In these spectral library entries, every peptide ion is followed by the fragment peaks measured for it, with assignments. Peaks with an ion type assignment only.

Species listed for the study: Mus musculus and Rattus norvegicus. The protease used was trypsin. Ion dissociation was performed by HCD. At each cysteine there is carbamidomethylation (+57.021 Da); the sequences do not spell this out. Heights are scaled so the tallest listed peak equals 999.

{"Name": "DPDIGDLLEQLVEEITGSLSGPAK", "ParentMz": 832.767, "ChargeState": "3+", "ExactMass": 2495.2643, "mzs": [213.089, 315.207, 328.116, 372.225, 459.255, 659.379, 716.391, 726.328, 817.451, 839.412, 930.520, 968.464, 1059.571, 1096.514, 1188.616], "intensities": [196, 217, 350, 446, 363, 191, 842, 519, 999, 501, 262, 261, 246, 478, 266], "assignment": ["b2", "y3", "b3", "y4", "y5", "y7", "y8", "b7", "y9", "b8", "y10", "b9", "y11", "b10", "y12"]}
Match probability: 0.98

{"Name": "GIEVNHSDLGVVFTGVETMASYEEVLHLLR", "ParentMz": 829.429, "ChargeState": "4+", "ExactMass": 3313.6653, "mzs": [102.056, 120.082, 129.103, 136.076, 143.118, 157.098, 171.113, 175.120, 201.124, 215.140, 229.119, 243.135, 258.146, 288.204, 387.192, 401.290, 538.349, 651.433, 750.498, 781.411, 781.915, 852.391, 879.539, 895.479, 923.975, 924.478, 965.485, 1008.604, 1022.490, 1048.018, 1048.522, 1121.562, 1171.649, 1220.647, 1258.685, 1329.722], "intensities": [132, 999, 333, 340, 141, 191, 118, 367, 198, 182, 122, 288, 173, 230, 122, 147, 451, 283, 136, 121, 158, 215, 195, 214, 168, 248, 137, 243, 694, 114, 199, 792, 250, 306, 389, 421], "assignment": ["imm. E", "imm. F", "int GV-CO", "imm. Y", "a2", "int GV", "b2", "y1", "int EV-CO", "int IE-CO", "int EV", "int IE", "int TGV", "y2", "int TGVE", "y3", "y4", "y5", "y6", "y13++", "y13++ M+1", "b8", "y7", "y15++", "y16++", "y16++ M+1", "b9", "y8", "b10", "y18++", "y18++ M+1", "b11", "y9", "b12", "y10", "y11"]}
Match probability: 0.99

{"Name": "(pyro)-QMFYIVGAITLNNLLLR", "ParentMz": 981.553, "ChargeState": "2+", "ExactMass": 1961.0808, "mzs": [120.082, 136.076, 158.093, 175.119, 249.161, 271.178, 277.156, 283.145, 288.205, 311.141, 341.221, 342.180, 362.154, 390.150, 401.289, 514.376, 525.219, 553.214, 628.421, 638.301, 666.300, 725.437, 742.460, 765.367, 822.384, 855.542, 956.592, 1069.677, 1140.711, 1141.708, 1180.708, 1197.736, 1198.738, 1296.807, 1297.804], "intensities": [348, 999, 20, 142, 80, 25, 36, 75, 73, 35, 31, 20, 53, 561, 52, 46, 382, 670, 49, 122, 284, 29, 157, 98, 104, 150, 391, 249, 85, 97, 37, 675, 705, 297, 365], "assignment": ["imm. F", "imm. Y", "y1-NH3", "y1", "int YI-CO", "y2-NH3", "int YI", "int FY-CO", "y2", "int FY", "int NLL", "int LNN", "a3", "b3", "y3", "y4", "a4", "b4", "y5", "a5", "b5", "y6-NH3", "y6", "b6", "b7", "y7", "y8", "y9", "y10", "y10 M+1", "y11-NH3", "y11", "y11 M+1", "y12", "y12 M+1"]}
Match probability: 0.99

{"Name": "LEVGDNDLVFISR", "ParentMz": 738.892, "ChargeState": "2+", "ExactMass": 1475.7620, "mzs": [102.056, 120.082, 129.103, 157.098, 158.093, 173.130, 175.120, 183.113, 201.124, 215.140, 229.120, 230.078, 233.166, 243.135, 261.161, 262.152, 343.164, 345.107, 375.239, 402.127, 522.307, 621.374, 734.460, 849.489, 963.530, 1078.561, 1135.581, 1234.650], "intensities": [138, 357, 229, 65, 53, 54, 310, 62, 154, 653, 57, 46, 53, 999, 56, 250, 47, 43, 158, 63, 567, 323, 284, 187, 235, 184, 718, 361], "assignment": ["imm. E", "imm. F", "int VG-CO", "int VG", "y1-NH3", "int IS-CO", "y1", "int IS-H2O", "int IS", "a2", "int EV", "int DN", "int FI-CO", "b2", "int FI", "y2", "int NDL", "int DND", "y3", "int GDND", "y4", "y5", "y6", "y7", "y8", "y9", "y10", "y11"]}
Match probability: 0.99